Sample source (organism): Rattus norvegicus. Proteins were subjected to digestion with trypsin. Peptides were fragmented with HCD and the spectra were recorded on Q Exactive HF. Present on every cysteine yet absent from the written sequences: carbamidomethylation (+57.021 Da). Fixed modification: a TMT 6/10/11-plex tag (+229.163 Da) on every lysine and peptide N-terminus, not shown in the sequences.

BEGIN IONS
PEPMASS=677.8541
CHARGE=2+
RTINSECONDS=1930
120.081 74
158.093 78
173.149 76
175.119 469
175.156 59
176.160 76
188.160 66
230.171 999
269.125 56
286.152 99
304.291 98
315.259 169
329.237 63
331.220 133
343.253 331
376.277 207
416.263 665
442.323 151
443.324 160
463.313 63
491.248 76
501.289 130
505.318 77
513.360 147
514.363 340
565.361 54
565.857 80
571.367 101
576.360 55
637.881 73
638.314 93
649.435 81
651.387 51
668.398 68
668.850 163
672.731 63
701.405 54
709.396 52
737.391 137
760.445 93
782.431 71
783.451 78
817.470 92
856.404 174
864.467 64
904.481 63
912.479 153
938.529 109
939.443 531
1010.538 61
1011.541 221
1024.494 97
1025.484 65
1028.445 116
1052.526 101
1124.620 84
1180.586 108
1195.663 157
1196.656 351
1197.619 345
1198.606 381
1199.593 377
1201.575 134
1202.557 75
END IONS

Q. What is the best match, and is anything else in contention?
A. TCFVSDLQR
Estimated probability: 99%

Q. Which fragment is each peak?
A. 230.17 = tag ion; 416.26 = y3; 939.44 = b6; 175.12 = y1; 668.85 = precursor-H2O^2+; 737.39 = b4; 331.22 = b1; 1180.59 = b8; 1052.53 = b7; 286.15 = y2-NH3; 1024.49 = y8; 638.31 = b3; 158.09 = y1-NH3; 491.25 = b2; 120.08 = imm F; 864.47 = y7; 709.40 = a4
Further peaks fit a co-eluting peptide: IVEMSTSK (2+, m/z 676.90): 376.28 = y1; 442.32 = b2; 571.37 = b3; 651.39 = y4; 782.43 = y5; 1010.54 = y7